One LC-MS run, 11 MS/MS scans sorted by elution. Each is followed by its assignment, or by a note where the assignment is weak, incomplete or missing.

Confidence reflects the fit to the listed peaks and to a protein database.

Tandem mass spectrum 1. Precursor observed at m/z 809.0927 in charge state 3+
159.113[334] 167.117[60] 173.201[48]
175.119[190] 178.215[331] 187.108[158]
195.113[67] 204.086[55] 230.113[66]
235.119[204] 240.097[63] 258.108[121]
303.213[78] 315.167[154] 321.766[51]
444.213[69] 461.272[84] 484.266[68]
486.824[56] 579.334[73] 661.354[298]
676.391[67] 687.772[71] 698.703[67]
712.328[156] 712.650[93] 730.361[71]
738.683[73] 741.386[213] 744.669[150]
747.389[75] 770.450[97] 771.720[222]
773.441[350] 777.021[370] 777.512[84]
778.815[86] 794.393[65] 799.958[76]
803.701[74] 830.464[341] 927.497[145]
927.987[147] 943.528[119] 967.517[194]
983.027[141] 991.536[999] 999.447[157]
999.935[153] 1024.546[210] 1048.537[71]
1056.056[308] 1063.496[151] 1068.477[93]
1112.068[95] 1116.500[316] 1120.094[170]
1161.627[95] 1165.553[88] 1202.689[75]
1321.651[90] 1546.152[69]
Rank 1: SVQEPANC[Carbamidomethyl]HLARAPNHAVVARK (confidence 0.60)
Peak annotations:
ion	m/z
y2	303.213
y14(2+)	770.450
y18(2+)	991.536
y19(2+)	1056.056
y20(2+)	1120.094
b2	187.108
b3	315.167
b4	444.213
y18-17(2+)	983.027
a2	159.113

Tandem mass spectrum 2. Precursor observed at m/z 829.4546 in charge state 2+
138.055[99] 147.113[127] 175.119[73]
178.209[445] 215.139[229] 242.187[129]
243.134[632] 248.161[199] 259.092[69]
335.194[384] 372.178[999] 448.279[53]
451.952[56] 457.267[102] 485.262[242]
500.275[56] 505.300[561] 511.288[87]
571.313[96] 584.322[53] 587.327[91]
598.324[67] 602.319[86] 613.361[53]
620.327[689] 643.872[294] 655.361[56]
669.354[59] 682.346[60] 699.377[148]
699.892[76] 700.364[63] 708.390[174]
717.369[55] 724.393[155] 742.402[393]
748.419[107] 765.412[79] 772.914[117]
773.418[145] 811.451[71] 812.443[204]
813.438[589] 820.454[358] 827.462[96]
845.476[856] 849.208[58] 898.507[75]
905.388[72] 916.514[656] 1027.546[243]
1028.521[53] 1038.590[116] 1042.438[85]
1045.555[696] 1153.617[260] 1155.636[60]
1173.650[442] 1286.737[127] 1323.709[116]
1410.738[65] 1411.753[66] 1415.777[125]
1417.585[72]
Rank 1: LEEVGGASLAQLEITK (confidence 0.90)
Modified residues: none | Bonds covered: 5 of 15 | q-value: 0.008
Peak annotations:
ion	m/z
y1	147.113
y2	248.161
y13	1286.737
y13(2+)	643.872
y14	1415.777
y14(2+)	708.390
y15(2+)	772.914
b2	243.134
b3	372.178
b14	1410.738
a2	215.139
prec-18(2+)	820.454
int. LEIT	457.267
y15(2+) 13C	773.418
b14 13C	1411.753

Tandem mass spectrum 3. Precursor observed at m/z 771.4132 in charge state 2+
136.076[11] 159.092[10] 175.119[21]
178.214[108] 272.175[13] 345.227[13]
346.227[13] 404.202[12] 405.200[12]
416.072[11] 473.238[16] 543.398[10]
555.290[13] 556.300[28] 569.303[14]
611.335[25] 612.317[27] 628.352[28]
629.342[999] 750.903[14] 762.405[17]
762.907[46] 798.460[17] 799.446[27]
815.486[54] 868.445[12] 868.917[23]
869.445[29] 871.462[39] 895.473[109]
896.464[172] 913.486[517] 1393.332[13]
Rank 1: TRRVDAVDPPYPR (confidence 0.90)
Modified residues: none | Bonds covered: 5 of 12 | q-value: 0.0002
Peak annotations:
ion	m/z
y1	175.119
y2	272.175
y5	629.342
b5	628.352
b7	798.460
b8	913.486
y5-17	612.317
b5-17	611.335
b8-18	895.473
b8-17	896.464
prec-18(2+)	762.405
prec-17(2+)	762.907
immonium Y	136.076

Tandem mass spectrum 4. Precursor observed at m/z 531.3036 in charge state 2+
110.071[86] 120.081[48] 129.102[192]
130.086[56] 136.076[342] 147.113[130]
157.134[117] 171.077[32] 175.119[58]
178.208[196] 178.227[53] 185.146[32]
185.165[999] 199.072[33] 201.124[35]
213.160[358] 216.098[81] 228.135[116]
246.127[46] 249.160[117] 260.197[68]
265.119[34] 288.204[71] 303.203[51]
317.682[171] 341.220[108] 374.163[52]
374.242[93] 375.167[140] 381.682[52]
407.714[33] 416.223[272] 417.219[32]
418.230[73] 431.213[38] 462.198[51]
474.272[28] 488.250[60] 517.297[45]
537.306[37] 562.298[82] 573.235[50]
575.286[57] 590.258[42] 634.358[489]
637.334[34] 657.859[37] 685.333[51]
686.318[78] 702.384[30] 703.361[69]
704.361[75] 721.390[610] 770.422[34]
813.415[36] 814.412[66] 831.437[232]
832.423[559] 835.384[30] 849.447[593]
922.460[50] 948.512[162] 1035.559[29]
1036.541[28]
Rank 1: IVQSPYNIK (confidence 0.99)
Modified residues: none | Bonds covered: 8 of 8 | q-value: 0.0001 | Protein: Complement C3 (LOC714514, A0A5F7ZKP5) | Protein positions: 439-447 | Organism: Macaca mulatta
Peak annotations:
ion	m/z
y1	147.113
y2	260.197
y3	374.242
y4	537.306
y5	634.358
y5(2+)	317.682
y6	721.390
y7	849.447
y8	948.512
b2	213.160
b3	341.220
y1-18	129.102
y1-17	130.086
y6-17	704.361
y7-18	831.437
y7-17	832.423
y7-18(2+)	416.223
a2	185.165
int. QS	216.098
int. VQ	228.135
int. PYN	375.167
int. SPYN	462.198
int. PYNI	488.250
immonium Y	136.076

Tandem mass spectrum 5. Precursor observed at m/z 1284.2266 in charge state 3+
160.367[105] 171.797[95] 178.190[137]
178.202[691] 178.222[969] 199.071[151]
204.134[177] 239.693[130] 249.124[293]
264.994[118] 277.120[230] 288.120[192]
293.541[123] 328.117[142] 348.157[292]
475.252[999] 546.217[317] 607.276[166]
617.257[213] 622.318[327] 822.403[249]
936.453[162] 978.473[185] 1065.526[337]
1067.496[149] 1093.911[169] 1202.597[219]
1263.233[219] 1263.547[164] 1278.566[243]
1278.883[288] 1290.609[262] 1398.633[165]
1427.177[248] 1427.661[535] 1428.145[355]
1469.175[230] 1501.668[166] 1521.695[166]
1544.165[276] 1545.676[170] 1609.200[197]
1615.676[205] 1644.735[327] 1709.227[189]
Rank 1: EFASEAESM[Oxidation]GSESGTFTNTKETSSHHSGVAEFPSSGK (confidence 0.90)
Modified residues: oxidation on M9 | Bonds covered: 13 of 36 | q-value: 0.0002
Peak annotations:
ion	m/z
y2	204.134
y5	475.252
y6	622.318
y8	822.403
y11	1065.526
y12	1202.597
y18(2+)	936.453
y25(2+)	1290.609
y27(2+)	1398.633
y28(2+)	1427.177
y30(2+)	1544.165
b2	277.120
b3	348.157
b5-18	546.217
b6-18	617.257
a2	249.124
prec-17(3+)	1278.566
int. ASE	288.120

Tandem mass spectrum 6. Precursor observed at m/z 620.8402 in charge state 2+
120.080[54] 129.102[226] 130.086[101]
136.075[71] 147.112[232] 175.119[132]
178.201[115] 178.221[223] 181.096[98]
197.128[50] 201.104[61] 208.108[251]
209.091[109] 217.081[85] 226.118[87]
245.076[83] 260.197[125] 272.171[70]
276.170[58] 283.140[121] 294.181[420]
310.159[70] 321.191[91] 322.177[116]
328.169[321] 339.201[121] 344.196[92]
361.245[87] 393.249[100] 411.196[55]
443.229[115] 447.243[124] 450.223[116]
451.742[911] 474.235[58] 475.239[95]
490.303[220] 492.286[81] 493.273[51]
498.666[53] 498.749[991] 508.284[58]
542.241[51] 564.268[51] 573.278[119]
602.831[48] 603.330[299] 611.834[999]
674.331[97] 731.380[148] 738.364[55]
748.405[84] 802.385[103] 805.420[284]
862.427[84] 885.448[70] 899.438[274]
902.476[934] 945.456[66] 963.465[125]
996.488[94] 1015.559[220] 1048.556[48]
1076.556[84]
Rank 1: QPLPGQQMTLK (confidence 0.99)
Modified residues: none | Bonds covered: 8 of 10 | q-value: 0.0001
Peak annotations:
ion	m/z
y1	147.112
y2	260.197
y3	361.245
y4	492.286
y6	748.405
y7	805.420
y8	902.476
y8(2+)	451.742
y9	1015.559
y9(2+)	508.284
b2	226.118
b3	339.201
b5	493.273
y1-18	129.102
y1-17	130.086
y8-17	885.448
y8-17(2+)	443.229
b2-18	208.108
b2-17	209.091
b3-18	321.191
b3-17	322.177
b6-18	603.330
b7-18	731.380
b8-18	862.427
b9-18	963.465
b10-18	1076.556
prec-18(2+)	611.834
int. PGQ	283.140
int. PGQQ	411.196
int. QMTL	474.235
int. PGQQM	542.241

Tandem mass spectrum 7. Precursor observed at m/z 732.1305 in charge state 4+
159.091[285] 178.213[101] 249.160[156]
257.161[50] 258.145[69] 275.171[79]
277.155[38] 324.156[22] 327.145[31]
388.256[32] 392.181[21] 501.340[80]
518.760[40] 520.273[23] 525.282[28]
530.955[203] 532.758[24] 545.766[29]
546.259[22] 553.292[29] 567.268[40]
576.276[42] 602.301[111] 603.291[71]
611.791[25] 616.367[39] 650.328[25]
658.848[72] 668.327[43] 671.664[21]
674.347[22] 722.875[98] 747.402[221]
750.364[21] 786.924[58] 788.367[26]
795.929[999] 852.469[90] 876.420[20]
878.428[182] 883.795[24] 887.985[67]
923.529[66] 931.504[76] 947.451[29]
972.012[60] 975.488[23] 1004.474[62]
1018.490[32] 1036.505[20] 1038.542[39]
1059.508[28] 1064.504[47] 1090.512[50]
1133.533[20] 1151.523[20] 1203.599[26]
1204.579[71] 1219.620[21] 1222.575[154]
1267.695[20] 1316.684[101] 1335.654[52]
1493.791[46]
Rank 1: YLDKTEQWSALPPETKDHAVDLIQK (confidence 0.99)
Modified residues: none | Bonds covered: 17 of 24 | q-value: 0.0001
Peak annotations:
ion	m/z
y2	275.171
y3	388.256
y4	501.340
y5	616.367
y8	923.529
y9	1038.542
y11	1267.695
y13	1493.791
y13(2+)	747.402
y14(2+)	795.929
y14(3+)	530.955
y15(2+)	852.469
y16(2+)	887.985
y17(2+)	931.504
y23(3+)	883.795
b2	277.155
b3	392.181
b4	520.273
b6	750.364
b7	878.428
b8	1064.504
b8(2+)	532.758
b9	1151.523
b9(2+)	576.276
b10	1222.575
b10(2+)	611.791
b11	1335.654
b11(2+)	668.327
y2-18	257.161
y2-17	258.145
y14-18(2+)	786.924
y23-17(2+)	1316.684
b9-18	1133.533
b9-18(2+)	567.268
b10-18	1204.579
a2	249.160
a8	1036.505
int. PPE	324.156
immonium W	159.091

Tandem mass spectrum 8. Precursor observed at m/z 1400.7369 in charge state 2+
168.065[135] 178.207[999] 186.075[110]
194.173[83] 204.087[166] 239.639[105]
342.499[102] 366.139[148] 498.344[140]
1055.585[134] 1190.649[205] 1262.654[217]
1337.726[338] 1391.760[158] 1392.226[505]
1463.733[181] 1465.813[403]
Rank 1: IYGNQDTSSQLKKFYNQVSTPLLR (confidence 0.90)
Modified residues: none | Bonds covered: 6 of 23 | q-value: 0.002
Peak annotations:
ion	m/z
y4	498.344
y10	1190.649
y11	1337.726
y12	1465.813
y18(2+)	1055.585
y22(2+)	1262.654
b13	1463.733
prec-17(2+)	1392.226

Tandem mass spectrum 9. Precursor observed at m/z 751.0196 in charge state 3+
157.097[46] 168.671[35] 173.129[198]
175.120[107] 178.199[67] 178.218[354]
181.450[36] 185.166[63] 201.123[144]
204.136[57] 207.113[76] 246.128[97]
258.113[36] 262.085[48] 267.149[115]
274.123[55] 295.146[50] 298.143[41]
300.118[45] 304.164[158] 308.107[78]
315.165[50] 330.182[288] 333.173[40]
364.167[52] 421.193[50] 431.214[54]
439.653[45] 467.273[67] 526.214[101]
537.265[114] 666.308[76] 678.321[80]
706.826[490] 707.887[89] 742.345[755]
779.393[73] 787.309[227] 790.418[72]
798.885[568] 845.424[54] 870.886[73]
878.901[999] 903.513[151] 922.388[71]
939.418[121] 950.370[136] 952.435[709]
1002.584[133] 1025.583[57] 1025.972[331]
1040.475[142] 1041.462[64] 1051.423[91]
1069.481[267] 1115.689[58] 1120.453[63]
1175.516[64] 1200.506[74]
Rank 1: LSFFC[Carbamidomethyl]LAGYTTESGRQEER (confidence 0.99)
Modified residues: carbamidomethylation on C5 | Bonds covered: 11 of 18 | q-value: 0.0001 | Protein: Coagulation factor XIII B chain (F13B, F6XAB8) | Protein positions: 55-73 | Organism: Macaca mulatta
Peak annotations:
ion	m/z
y1	175.120
y2	304.164
y7(2+)	431.214
y11(2+)	678.321
y12(2+)	706.826
y13(2+)	742.345
y14(2+)	798.885
y15(2+)	878.901
y16(2+)	952.435
y17(2+)	1025.972
y18(2+)	1069.481
b2	201.123
b3-18	330.182
a2	173.129
int. C[Carbamidomethyl]L-28	246.128
int. FF-28	267.149
int. C[Carbamidomethyl]L	274.123
int. FF	295.146
int. FC[Carbamidomethyl]	308.107
int. FC[Carbamidomethyl]L	421.193

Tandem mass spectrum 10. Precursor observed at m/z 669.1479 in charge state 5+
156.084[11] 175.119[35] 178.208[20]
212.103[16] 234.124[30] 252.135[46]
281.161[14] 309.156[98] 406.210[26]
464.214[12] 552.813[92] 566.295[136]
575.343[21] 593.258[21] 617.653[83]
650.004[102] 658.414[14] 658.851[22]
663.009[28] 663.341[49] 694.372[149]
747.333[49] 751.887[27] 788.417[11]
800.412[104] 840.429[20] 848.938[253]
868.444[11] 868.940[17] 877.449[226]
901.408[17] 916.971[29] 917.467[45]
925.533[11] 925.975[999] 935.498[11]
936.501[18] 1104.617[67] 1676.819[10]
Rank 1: VLFHPDYNISGKKEAGIPEFYDYDVALIK (confidence 0.60)
Peak annotations:
ion	m/z
y6	658.414
y8	936.501
b17(2+)	935.498
y15-17(2+)	848.938

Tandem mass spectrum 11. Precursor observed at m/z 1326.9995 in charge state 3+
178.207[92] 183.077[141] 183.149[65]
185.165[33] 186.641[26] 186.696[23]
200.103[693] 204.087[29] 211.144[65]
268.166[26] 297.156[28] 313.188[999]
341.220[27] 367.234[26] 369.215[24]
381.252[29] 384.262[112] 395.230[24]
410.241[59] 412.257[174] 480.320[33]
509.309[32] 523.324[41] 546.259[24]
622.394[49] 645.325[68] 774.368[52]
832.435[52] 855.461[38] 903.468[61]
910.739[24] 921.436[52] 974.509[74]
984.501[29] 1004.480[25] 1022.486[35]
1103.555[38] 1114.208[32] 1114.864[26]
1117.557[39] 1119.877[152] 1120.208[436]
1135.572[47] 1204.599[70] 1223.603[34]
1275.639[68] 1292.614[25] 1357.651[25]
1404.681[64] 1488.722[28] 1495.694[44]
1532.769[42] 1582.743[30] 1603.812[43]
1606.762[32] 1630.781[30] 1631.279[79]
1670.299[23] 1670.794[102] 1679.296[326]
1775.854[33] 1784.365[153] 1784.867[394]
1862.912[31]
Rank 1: AQLVPLPPSTYVEFTISGTDC[Carbamidomethyl]VAKEATEAANC[Carbamidomethyl]NLLAK (confidence 0.99)
Modified residues: carbamidomethylation on C21 and carbamidomethylation on C32 | Bonds covered: 17 of 36 | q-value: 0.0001
Peak annotations:
ion	m/z
y7	832.435
y8	903.468
y9	974.509
y10	1103.555
y11	1204.599
y12	1275.639
y13	1404.681
y14	1532.769
y15	1603.812
y17	1862.912
y24(2+)	1292.614
y30(2+)	1630.781
y31(2+)	1679.296
y33(2+)	1784.365
b2	200.103
b3	313.188
b4	412.257
b5	509.309
b6	622.394
y31-18(2+)	1670.299
y31-17(2+)	1670.794
y33-17(2+)	1775.854
b2-17	183.077
b4-17	395.230
a4	384.262
int. PL-28	183.149
int. PL	211.144
int. QLV	341.220
int. PPSTY	546.259
int. PPSTYV	645.325
y30(2+) 13C	1631.279
y33(2+) 13C	1784.867

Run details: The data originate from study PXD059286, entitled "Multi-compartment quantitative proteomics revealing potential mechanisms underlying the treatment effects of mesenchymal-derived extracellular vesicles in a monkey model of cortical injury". This one is from Macaca mulatta. Aged female rhesus monkeys received a cortical injury to the hand area of primary motor cortex and were given intravenous vehicle (PBS) or mesenchymal stromal cell-derived extracellular vesicles; brain tissue, CSF and plasma proteomes were profiled over time. These runs are depleted plasma collected 14 days after injury, before the second infusion, from six monkeys. For digestion, trypsin was used. Instrument: Orbitrap Fusion Lumos; fragmentation: HCD.